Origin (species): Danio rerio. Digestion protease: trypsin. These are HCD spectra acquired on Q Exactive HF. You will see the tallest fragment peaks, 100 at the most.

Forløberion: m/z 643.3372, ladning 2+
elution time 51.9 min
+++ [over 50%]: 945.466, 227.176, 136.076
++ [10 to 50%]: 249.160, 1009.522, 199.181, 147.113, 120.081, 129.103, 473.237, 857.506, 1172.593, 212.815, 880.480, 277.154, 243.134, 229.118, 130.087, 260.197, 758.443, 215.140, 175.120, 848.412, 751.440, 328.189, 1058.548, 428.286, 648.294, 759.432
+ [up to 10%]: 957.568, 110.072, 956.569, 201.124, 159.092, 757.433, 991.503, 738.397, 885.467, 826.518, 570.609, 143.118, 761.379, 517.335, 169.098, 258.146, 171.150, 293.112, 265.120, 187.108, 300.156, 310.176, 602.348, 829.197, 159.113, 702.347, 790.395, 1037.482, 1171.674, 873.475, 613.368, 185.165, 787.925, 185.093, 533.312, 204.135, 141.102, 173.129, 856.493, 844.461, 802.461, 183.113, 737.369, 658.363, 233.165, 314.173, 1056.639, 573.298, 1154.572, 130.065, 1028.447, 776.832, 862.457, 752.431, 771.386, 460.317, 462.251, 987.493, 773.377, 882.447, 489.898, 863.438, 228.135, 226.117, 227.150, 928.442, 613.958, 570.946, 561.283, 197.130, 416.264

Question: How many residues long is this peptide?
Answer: 11 residues in total.

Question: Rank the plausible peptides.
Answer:
#1 IYEESFGTVLK [0.99]

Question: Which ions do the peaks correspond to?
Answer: 120.081 -> immonium F, 129.103 -> y1-H2O+, 130.087 -> y1-NH3+, 136.076 -> immonium Y, 147.113 -> y1+, 249.160 -> a2+, 258.146 -> int. GTV, 260.197 -> y2+, 277.154 -> b2+, 460.317 -> y4+, 517.335 -> y5+, 751.440 -> y7+, 862.457 -> y8-H2O+, 880.480 -> y8+, 991.503 -> y9-H2O+, 1009.522 -> y9+, 1154.572 -> y10-H2O+, 1172.593 -> y10+

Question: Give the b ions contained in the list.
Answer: b2.

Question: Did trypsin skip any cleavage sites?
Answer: Zero.

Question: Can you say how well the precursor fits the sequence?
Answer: m/z (calc) = 643.3374; error = -0.3 ppm.

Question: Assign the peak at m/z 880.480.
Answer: At m/z 880.480 the ion is y8+, which denotes the last 8 residues (ESFGTVLK), charge 1+.